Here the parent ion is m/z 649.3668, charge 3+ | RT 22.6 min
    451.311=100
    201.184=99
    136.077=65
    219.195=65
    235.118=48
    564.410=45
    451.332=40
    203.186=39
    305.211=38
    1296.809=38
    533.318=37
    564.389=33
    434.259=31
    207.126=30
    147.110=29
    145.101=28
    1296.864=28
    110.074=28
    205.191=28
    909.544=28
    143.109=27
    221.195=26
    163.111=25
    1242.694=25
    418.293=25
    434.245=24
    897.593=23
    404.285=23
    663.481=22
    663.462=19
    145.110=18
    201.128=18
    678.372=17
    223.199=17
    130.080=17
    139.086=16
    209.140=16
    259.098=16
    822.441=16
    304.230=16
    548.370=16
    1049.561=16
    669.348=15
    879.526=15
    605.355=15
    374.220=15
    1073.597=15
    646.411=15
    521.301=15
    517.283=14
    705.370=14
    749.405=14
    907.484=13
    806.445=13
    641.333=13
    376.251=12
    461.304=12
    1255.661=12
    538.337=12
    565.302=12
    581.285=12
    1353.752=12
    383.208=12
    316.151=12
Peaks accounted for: immonium H at 110.07, b1+ at 434.26, y1+ at 451.31, y2+ at 564.41, b2+ at 581.29, y3+ at 663.46, b5+ at 822.44, y5+ at 897.59, b7+ at 1049.56
Match: (+304.21)-EM(+15.99)IAGLNPHVIK(+304.21)
Estimated confidence: 0.99
Mods: an iTRAQ 8-plex tag on the N-terminus, oxidation on M2 and an iTRAQ 8-plex tag on K12
Elemental formula: C73[13C]14H148N22[15N]2O23S
Theoretical neutral mass: 1945.1280 Da
Share of listed intensity explained: 18%
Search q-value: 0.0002
Measured neutral mass: 1945.079 Da
Stretches of unproven order: I3-G5, L6-N7, P8-H9

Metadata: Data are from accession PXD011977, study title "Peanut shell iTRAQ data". Taxonomy: Arachis hypogaea. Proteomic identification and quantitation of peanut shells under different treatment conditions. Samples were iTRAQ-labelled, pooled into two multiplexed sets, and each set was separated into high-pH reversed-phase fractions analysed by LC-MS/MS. Experimental condition: run type: fraction series; material: shell; extract: high-pH reversed-phase peptide fraction; itraq channels: mixed treatment conditions. The peptides come from proteins digested with trypsin. Tandem mass spectra were obtained on TripleTOF 5600.